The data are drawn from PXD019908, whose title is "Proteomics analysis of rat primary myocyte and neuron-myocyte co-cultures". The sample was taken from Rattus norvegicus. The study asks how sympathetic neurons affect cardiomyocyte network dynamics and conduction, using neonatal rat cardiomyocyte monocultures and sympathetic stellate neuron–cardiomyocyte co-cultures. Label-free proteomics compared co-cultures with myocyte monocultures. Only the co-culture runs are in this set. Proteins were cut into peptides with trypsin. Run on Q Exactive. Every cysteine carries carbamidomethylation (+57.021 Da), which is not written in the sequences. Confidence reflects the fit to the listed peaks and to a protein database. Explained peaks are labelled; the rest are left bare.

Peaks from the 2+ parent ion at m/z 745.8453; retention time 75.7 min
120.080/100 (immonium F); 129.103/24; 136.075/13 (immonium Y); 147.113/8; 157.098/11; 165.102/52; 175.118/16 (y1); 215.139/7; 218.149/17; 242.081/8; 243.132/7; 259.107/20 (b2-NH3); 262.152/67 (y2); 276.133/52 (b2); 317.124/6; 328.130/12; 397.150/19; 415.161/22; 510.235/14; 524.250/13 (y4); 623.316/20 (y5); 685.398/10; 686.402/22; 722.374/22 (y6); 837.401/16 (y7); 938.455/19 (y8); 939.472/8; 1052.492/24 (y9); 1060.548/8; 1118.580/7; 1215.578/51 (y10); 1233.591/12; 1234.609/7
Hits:
#1 FQYNTDVVFDSR (99%)
Theoretical neutral mass: 1489.6838 Da
Error: -5.2 ppm
Bond coverage: 9 of 11
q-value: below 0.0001
Protein match: Pantetheinase (Vnn1, F7FPD6)
Taxon: Rattus norvegicus
Residues the ladder does not order: F1-Q2, F9-D10